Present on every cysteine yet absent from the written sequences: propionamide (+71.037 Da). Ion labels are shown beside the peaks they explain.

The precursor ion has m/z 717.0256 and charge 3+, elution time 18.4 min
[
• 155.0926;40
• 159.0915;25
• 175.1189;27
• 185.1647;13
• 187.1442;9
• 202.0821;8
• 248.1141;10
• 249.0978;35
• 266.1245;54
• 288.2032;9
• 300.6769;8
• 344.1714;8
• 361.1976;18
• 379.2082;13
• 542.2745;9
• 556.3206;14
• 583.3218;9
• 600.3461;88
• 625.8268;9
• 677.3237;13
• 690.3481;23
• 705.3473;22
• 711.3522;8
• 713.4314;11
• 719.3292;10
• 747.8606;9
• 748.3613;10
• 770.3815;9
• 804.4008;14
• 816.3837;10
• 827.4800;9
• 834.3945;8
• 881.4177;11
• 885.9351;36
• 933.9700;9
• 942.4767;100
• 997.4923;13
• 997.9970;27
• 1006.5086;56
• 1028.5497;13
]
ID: no confident match
Observed mass: 2148.055 Da

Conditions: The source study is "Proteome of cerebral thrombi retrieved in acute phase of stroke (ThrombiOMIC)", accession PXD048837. The sample material stems from Homo sapiens. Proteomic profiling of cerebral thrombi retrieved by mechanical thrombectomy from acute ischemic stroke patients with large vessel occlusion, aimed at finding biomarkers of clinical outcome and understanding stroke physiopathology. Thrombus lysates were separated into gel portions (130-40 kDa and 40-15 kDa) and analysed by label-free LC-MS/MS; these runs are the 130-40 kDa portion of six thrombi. Sample details: material: cerebral thrombus; clinical group: acute ischemic stroke with large vessel occlusion; treatment: mechanical thrombectomy; extract: gel portion 130-40 kDa, in-gel tryptic digest. Enzyme used for proteolysis: trypsin. Acquisition: HCD on Q Exactive.